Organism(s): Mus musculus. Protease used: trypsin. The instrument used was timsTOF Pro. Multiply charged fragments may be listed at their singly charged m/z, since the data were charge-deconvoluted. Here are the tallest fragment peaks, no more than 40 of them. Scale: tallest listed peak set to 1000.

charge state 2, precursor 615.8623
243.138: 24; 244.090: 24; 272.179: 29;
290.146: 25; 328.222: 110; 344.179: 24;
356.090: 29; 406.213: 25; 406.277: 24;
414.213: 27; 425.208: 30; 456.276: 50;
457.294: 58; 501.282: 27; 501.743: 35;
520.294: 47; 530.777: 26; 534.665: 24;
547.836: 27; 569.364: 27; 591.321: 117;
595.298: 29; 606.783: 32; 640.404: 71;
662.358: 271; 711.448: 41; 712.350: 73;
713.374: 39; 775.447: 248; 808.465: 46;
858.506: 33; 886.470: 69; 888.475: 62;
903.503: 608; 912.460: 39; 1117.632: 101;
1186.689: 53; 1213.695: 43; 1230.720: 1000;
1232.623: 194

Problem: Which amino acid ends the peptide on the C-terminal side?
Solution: Arginine, written R.

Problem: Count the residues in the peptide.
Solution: The peptide has 10 residues.

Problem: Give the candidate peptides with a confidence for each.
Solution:
  IK(hib)QLAAFTPR	0.90

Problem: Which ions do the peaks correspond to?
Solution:
290.146 internal AAF
328.222 b2
456.276 b3
520.294 y4
569.364 b4
591.321 y5
640.404 b5
662.358 y6
711.448 b6
775.447 y7
858.506 b7
886.470 y8-NH3
903.503 y8
1117.632 y9
1230.720 precursor

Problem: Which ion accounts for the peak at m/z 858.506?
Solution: The ion b7 gives the peak at m/z 858.506; it corresponds to the first 7 residues (IKQLAAF), charge 1+.